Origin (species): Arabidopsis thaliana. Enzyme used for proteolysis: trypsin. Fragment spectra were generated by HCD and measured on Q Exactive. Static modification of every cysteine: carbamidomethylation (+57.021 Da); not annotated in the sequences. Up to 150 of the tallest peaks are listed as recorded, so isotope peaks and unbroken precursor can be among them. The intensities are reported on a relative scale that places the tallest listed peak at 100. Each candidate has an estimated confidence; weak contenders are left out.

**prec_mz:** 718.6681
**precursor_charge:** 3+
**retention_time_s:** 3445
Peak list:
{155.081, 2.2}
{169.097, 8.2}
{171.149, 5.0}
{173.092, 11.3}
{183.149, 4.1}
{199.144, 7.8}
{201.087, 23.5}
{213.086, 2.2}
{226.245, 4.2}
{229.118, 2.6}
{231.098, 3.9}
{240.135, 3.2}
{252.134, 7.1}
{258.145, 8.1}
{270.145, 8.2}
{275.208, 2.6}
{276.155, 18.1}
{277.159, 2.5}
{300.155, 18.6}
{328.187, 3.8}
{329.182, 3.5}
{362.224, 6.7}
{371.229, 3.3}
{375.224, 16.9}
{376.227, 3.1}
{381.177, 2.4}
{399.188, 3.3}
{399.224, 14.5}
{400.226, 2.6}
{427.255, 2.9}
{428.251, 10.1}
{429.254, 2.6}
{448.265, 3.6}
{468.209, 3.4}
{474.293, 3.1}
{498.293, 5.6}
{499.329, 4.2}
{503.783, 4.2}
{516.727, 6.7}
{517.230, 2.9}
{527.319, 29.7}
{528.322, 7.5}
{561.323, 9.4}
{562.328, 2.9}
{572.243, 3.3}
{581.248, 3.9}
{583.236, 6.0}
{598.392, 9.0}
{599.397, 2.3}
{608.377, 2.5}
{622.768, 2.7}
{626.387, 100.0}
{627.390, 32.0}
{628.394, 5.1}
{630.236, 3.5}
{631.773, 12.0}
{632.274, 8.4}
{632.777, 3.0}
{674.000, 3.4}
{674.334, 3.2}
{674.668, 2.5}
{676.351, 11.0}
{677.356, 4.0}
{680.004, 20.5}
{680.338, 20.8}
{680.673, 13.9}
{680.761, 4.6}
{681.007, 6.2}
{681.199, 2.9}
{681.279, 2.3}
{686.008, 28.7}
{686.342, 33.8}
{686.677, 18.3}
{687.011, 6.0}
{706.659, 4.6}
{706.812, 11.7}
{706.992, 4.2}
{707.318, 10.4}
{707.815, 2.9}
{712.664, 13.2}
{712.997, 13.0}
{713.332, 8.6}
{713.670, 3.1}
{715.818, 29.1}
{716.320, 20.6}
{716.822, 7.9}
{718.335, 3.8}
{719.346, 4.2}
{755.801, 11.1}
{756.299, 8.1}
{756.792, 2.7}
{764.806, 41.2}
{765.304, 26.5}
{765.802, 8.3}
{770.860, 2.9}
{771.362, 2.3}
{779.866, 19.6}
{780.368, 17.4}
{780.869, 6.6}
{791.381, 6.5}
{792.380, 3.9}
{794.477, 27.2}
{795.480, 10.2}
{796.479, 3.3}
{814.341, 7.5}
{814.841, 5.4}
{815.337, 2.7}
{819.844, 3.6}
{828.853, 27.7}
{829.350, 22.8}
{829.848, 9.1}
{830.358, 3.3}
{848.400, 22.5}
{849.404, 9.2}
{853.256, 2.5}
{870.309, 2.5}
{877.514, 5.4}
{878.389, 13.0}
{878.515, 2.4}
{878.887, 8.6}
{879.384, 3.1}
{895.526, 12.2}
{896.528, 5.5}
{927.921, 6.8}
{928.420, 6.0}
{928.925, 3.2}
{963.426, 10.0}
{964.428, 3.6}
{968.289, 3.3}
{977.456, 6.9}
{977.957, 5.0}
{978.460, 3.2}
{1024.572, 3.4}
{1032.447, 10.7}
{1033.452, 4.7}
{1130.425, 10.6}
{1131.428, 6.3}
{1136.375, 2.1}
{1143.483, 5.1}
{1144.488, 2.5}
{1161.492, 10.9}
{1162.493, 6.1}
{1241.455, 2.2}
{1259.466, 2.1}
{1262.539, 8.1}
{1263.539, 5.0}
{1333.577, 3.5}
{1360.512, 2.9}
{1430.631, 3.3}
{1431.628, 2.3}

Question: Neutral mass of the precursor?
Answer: 2152.982 Da, from (m/z − 1.00728) × 3.

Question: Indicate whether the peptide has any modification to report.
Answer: Yes, modified as follows: phosphorylation on S11.

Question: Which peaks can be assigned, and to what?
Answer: 276.16 = y2 +EK; 375.22 = y3 +V; 474.29 = y4 +V; 561.32 = y5 +S; 676.35 = y6 +D; 791.38 = y7 +D; 848.40 = y8 +G; 963.43 = y9 +D; 1130.43 = y10 +S(+79.97); 1259.47 = y11 +E; 630.24 = y11^2; 1360.51 = y12 +T; 680.76 = y12^2; 764.81 = y14^2 +PA; 814.34 = y15^2 +V; 329.18 = b3 +KAE; 428.25 = b4 +V; 527.32 = b5 +V; 626.39 = b6 +V; 362.22 = b7^2 +P; 794.48 = b8 +A; 895.53 = b9 +T; 448.27 = b9^2; 1024.57 = b10 +E; 258.15 = y2-18; 1032.45 = y10-98; 516.73 = y10-98^2; 1161.49 = y11-98; 1241.46 = y11-18; 581.25 = y11-98^2; 1262.54 = y12-98; 631.77 = y12-98^2; 1333.58 = y13-98; 1430.63 = y14-98; 715.82 = y14-98^2; 755.80 = y14-18^2; 608.38 = b6-18; 877.51 = b9-18; 503.78 = b10-18^2; 598.39 = a6; 686.01 = precursor-98^3; 712.66 = precursor-18^3; 155.08 = internal-AT-18; 169.10 = internal-PA; 171.15 = internal-VV-28; 173.09 = internal-AT; 199.14 = internal-VV; 201.09 = internal-AE; 213.09 = internal-TE-18; 229.12 = internal-EV; 231.10 = internal-TE; 252.13 = internal-PAT-18; 270.15 = internal-PAT; 300.16 = internal-AEV; 328.19 = internal-EVV; 399.19 = internal-PATE; 399.22 = internal-AEVV; 427.26 = internal-EVVV; 277.16 = y2 M+1; 376.23 = y3 M+1; 400.23 = internal-AEVV M+1; 429.25 = b4 M+1; 517.23 = y10-98^2 M+1; 528.32 = b5 M+1; 562.33 = y5 M+1; 599.40 = a6 M+1; 627.39 = b6 M+1; 628.39 = b6 M+2; 632.27 = y12-98^2 M+1; 632.78 = y12-98^2 M+2; 677.36 = y6 M+1; 686.34 = precursor-98^3 M+1; 686.68 = precursor-98^3 M+2; 687.01 = precursor-98^3 M+3; 713.00 = precursor-18^3 M+1; 713.33 = precursor-18^3 M+2; 713.67 = precursor-18^3 M+3; 716.32 = y14-98^2 M+1; 716.82 = y14-98^2 M+2; 756.30 = y14-18^2 M+1; 765.30 = y14^2 M+1; 765.80 = y14^2 M+2; 792.38 = y7 M+1; 795.48 = b8 M+1; 796.48 = b8 M+2; 814.84 = y15^2 M+1; 815.34 = y15^2 M+2; 849.40 = y8 M+1; 878.52 = b9-18 M+1; 896.53 = b9 M+1; 964.43 = y9 M+1; 1033.45 = y10-98 M+1; 1131.43 = y10 M+1; 1162.49 = y11-98 M+1; 1263.54 = y12-98 M+1; 1431.63 = y14-98 M+1

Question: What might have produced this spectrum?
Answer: KAEVVVPATES(+79.97)DGDDSVVEK
Reliability: near certain

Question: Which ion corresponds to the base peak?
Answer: Assignment for m/z 626.387: b6, i.e. the first 6 residues (KAEVVV), charge 1+.

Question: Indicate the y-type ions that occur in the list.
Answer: y2, y3, y4, y5, y6, y7, y8, y9, y10, y11, y12, y14 and y15.

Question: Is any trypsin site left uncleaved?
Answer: Missed cleavage count: 1; located after K1.

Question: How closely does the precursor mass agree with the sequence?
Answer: +2.2 ppm, based on a calculated m/z of 718.6665.